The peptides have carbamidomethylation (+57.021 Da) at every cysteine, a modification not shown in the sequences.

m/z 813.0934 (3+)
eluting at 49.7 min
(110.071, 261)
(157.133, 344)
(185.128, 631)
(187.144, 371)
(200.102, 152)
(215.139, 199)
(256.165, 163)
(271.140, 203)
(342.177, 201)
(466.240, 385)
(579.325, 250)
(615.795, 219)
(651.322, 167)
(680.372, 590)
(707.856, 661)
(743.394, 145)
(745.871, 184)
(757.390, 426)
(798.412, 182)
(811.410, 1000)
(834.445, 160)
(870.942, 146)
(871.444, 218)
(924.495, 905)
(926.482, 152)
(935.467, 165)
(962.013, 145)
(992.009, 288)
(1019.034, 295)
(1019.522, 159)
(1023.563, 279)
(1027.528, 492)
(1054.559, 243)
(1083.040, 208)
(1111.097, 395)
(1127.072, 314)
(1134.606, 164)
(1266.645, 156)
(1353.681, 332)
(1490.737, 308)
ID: IAAQALEHIHSNEVIMTIGFSR
Est. probability: 99%
PTMs: none; Calculated mass: 2436.2584 Da; Bond coverage: 16 of 21; Organism: Homo sapiens; Observed mass: 2436.258 Da; Stretches of unproven order: I1-A2, N12-E13, G19-R22
Matched peaks:
- 110.071: imm. H
- 157.133: a2
- 185.128: b2
- 187.144: int. TI-CO
- 200.102: int. AQ
- 215.139: int. TI
- 256.165: b3
- 271.140: int. AAQ
- 342.177: int. AAQA
- 466.240: y4
- 579.325: y5
- 680.372: y6
- 707.856: b13²⁺
- 745.871: y13²⁺
- 757.390: b14²⁺
- 811.410: y7
- 834.445: b8
- 870.942: y15²⁺
- 871.444: y15²⁺ M+1
- 924.495: y8
- 935.467: y16²⁺
- 992.009: y17²⁺
- 1023.563: y9
- 1027.528: y18²⁺
- 1083.040: y19-NH3²⁺
- 1127.072: y20²⁺
- 1134.606: y10-H2O
- 1266.645: y11
- 1353.681: y12
- 1490.737: y13

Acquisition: Taxonomy: Homo sapiens. MS/MS fragmentation: HCD.